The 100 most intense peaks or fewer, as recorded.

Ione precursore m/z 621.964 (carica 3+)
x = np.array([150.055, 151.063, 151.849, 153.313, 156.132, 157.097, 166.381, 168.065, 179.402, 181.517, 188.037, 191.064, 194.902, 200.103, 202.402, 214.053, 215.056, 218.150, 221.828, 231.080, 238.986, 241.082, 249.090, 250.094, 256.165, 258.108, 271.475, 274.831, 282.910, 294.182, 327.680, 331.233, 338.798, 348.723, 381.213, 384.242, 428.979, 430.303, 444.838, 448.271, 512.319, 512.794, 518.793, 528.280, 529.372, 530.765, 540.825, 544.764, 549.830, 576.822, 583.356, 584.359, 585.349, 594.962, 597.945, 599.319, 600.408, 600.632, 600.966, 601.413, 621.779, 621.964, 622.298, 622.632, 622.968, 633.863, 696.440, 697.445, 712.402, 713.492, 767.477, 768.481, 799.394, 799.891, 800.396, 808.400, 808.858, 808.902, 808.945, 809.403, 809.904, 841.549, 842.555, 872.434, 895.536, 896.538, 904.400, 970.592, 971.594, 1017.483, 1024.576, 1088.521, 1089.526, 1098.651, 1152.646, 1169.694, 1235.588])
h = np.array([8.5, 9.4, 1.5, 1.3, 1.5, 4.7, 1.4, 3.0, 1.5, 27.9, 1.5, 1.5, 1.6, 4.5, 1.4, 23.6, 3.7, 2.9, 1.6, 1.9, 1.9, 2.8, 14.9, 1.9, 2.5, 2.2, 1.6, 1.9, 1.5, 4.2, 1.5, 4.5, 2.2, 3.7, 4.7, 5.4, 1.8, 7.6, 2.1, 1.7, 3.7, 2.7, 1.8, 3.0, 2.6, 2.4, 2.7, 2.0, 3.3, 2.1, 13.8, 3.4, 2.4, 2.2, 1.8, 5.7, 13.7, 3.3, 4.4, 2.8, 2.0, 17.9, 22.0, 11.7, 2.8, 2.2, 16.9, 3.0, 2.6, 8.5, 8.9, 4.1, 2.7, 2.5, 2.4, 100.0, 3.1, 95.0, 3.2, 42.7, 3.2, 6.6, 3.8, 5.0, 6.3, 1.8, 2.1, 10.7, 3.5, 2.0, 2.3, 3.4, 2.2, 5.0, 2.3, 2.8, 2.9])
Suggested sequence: TM[Oxidation]PFRDVEC[Carbamidomethyl]LAFSFK
Probability correct: 99%
Modified residues: oxidation on M2 and carbamidomethylation on C9; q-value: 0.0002; Protein match: Dynein regulatory complex subunit 3 (DRC3, A8IVX2); Position in protein: 41-55; Protein's organism: Chlamydomonas reinhardtii; Measured neutral mass: 1862.870 Da
Peak labels: b2-H2O+ 231.080 | b2+ 249.090 | b2+ 13C 250.094 | y2+ 294.182 | y3+ 381.213 | y4+ 528.280 | y5+ 599.319 | precursor-CH4SO+++ 600.632 | precursor-CH4SO+++ 13C 600.966 | precursor+++ 621.964 | precursor+++ 13C 622.298 | precursor+++ 13C2 622.632 | precursor+++ 13C3 622.968 | y6+ 712.402 | y13-H2O++ 799.394 | y13-H2O++ 13C 799.891 | y13-H2O++ 13C2 800.396 | y13++ 808.400 | y13++ 13C 808.902 | y13++ 13C2 809.403 | y13++ 13C3 809.904 | y7+ 872.434
Probable co-eluting peptide: KQAALALAQEQLAVVLAK/3 at m/z 622.38, with y2+ 218.150 | y3+ 331.233 | y4+ 430.303 | b5+ 512.319 | y5+ 529.372 | b6+ 583.356 | y6+ 600.408 | b7+ 696.440 | y7+ 713.492 | b8+ 767.477 | y8+ 841.549 | b9+ 895.536 | y9+ 970.592 | b10+ 1024.576 | y10+ 1098.651 | y11+ 1169.694

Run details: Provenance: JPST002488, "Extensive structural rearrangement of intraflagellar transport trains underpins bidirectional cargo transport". Sample organism: Chlamydomonas reinhardtii. Cleavage enzyme: trypsin. Note that the instrument was Orbitrap Eclipse.